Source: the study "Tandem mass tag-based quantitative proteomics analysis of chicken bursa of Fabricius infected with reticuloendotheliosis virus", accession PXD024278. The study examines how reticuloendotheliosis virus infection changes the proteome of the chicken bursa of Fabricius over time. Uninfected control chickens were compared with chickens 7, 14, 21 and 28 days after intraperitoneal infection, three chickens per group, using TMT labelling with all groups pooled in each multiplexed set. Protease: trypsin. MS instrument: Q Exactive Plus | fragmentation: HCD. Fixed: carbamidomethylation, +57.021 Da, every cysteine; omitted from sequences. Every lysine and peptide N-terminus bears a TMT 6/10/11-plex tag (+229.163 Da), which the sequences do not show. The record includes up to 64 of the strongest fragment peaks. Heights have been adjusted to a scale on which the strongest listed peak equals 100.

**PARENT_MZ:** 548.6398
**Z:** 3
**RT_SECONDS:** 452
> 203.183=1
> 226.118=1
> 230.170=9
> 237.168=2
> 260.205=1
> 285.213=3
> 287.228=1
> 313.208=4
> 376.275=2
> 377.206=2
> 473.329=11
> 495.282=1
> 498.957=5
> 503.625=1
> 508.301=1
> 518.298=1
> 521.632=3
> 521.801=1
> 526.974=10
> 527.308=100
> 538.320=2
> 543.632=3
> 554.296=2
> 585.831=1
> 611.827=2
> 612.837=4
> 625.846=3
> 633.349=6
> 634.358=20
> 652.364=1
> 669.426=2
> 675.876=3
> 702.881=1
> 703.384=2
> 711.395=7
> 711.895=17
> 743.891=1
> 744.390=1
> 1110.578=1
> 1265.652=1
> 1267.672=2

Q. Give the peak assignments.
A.
y1 376.275
y2 473.329
y2(2+) 237.168
y7(2+) 521.801
y8(2+) 585.831
y9(2+) 634.358
b1 377.206
y4-17 669.426
y9-17(2+) 625.846
b3-64 538.320
b4-64 652.364
precursor-64(3+) 527.308
whole tag 230.170

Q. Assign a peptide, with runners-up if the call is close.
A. M(+15.99)PQNNQGRPK (confidence 0.99)

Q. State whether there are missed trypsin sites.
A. No, none.

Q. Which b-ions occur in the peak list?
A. b1.